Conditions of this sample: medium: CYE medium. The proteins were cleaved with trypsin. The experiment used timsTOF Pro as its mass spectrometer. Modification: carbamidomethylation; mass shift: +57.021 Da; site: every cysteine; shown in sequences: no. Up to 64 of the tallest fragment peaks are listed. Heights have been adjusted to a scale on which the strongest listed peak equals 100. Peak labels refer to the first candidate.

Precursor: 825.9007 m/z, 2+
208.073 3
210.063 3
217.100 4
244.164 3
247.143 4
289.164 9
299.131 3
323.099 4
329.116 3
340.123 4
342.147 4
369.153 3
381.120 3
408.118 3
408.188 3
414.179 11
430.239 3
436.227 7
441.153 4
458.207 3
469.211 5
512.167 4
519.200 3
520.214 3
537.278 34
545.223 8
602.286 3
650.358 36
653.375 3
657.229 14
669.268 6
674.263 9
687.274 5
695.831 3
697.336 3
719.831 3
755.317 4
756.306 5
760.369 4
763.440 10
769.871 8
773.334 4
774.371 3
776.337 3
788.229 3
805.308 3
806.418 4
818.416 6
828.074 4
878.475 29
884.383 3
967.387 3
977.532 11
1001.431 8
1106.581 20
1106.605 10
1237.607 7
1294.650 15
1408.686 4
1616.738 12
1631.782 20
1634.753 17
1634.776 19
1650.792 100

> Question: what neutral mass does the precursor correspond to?
It is 1649.787 Da, since (m/z − 1.00728) × 2 gives that value.

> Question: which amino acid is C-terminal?
R, arginine.

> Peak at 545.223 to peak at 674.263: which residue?
The spacing comes out at 129.040. That corresponds to glutamate (E), residue mass 129.043.

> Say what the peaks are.
y3 = 289.164, y4 = 436.227, y5 = 537.278, y6 = 650.358, y7 = 763.440, y8 = 878.475, y9 = 977.532, y10 = 1106.581, y11 = 1237.607, y12 = 1294.650, y13 = 1408.686, b4 = 414.179, b5 = 545.223, b6 = 674.263, b7 = 773.334, b9 = 1001.431, y13-18^2+ = 695.831, y14-17^2+ = 760.369, b3-17 = 340.123, b6-17 = 657.229, b7-18 = 755.317, b7-17 = 756.306, precursor = 1650.792

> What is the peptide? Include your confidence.
NQNGMEVDIITFGGR [99%]

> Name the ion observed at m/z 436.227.
The peak at m/z 436.227 belongs to y4, i.e. the last 4 residues (FGGR), charge 1+.

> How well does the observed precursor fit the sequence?
theoretical_mz=825.8989; error=+2.2 ppm.

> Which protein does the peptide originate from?
Aldose 1-epimerase (SAMN05444388_101827, A0A1M5HE80), residues 63 to 77.

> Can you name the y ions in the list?
y3, y4, y5, y6, y7, y8, y9, y10, y11, y12 and y13.